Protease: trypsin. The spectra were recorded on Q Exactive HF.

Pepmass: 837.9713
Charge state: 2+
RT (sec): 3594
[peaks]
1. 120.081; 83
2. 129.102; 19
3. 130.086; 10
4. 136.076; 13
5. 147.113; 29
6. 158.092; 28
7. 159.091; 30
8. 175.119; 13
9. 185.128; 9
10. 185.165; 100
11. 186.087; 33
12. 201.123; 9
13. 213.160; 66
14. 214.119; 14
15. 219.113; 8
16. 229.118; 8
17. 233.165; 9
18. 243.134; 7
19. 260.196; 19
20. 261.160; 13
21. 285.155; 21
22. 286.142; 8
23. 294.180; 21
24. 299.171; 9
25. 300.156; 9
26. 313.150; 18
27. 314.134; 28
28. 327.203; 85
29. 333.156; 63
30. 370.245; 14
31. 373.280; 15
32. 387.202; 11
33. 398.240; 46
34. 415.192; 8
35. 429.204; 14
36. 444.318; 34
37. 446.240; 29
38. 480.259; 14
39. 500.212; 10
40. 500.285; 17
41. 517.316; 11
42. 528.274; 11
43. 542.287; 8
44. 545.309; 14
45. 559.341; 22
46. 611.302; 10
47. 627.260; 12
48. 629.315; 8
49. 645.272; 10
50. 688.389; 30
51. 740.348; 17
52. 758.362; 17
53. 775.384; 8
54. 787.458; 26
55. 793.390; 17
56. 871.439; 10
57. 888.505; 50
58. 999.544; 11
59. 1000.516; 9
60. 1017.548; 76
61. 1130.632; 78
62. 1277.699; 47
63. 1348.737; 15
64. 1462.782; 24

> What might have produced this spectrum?
#1 LVNAFLETVEDALLK (high)

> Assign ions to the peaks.
| m/z | ion |
|---|---|
| 185.17 | a2 |
| 327.20 | b3 |
| 120.08 | imm F |
| 1130.63 | y10 |
| 1017.55 | y9 |
| 213.16 | b2 |
| 333.16 | NAF internal |
| 888.51 | y8 |
| 1277.70 | y11 |
| 398.24 | b4 |
| 444.32 | y4 |
| 186.09 | NA internal |
| 688.39 | y6 |
| 446.24 | NAFL internal |
| 147.11 | y1 |
| 158.09 | NA-CO internal |
| 787.46 | y7 |
| 1462.78 | y13 |
| 559.34 | y5 |
| 285.16 | VNA internal |
| 260.20 | y2 |
| 129.10 | y1-H2O |
| 1348.74 | y12 |
| 373.28 | y3 |
| 370.25 | a4 |
| 545.31 | b5 |
| 214.12 | VN internal |
| 261.16 | FL internal |
| 517.32 | a5 |
| 999.54 | y9-H2O |
| 130.09 | y1-NH3 |
| 233.17 | FL-CO internal |
| 1000.52 | y9-NH3 |
| 185.13 | AL internal |
| 300.16 | DAL internal |
| 201.12 | TV internal |
| 229.12 | VE internal |
| 219.11 | AF internal |
| 243.13 | LE internal |

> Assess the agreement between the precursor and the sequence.
Theoretical m/z 837.9693; mass error +2.4 ppm.

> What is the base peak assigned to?
The annotation at m/z 185.165 is a2, which stands for the first 2 residues (LV), charge 1+, minus CO.

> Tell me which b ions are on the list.
b2, b3, b4 and b5.